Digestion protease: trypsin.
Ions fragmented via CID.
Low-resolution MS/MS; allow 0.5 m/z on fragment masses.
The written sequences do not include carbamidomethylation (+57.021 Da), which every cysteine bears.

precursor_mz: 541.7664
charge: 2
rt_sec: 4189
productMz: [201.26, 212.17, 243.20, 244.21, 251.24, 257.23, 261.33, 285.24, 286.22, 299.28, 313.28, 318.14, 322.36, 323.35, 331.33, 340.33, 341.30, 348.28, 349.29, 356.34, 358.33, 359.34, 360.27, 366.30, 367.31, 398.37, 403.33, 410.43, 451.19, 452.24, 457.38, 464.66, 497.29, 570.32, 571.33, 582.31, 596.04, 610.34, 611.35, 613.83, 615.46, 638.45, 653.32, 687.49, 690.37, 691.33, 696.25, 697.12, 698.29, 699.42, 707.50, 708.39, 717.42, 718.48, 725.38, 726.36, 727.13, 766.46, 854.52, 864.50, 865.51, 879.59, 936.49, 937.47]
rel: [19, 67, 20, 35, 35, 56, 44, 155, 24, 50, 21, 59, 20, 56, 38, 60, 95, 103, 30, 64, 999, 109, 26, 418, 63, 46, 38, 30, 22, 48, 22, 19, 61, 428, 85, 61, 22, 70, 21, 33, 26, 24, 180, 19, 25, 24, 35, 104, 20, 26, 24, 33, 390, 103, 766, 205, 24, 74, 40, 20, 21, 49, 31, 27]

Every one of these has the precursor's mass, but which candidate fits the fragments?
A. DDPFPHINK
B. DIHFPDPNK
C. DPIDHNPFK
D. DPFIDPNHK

DIHFPDPNK, listed as B. b and y ions matched in the spectrum: 2 for A, 11 for B, 1 for C and 4 for D.

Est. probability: 99%
Marked peaks: 201.26 [a2]; 243.20 [y2-H2O]; 244.21 [y2-NH3]; 261.33 [y2]; 340.33 [y3-H2O]; 341.30 [y3-NH3]; 348.28 [b3-H2O]; 358.33 [y3]; 366.30 [b3]; 367.31 [b3 isotope]; 570.32 [y5]; 571.33 [y5 isotope]; 582.31 [a5]; 610.34 [b5]; 611.35 [b5 isotope]; 699.42 [y6-H2O]; 717.42 [y6]; 718.48 [y6 isotope]; 725.38 [b6]; 726.36 [b6 isotope]; 854.52 [y7]; 936.49 [b8]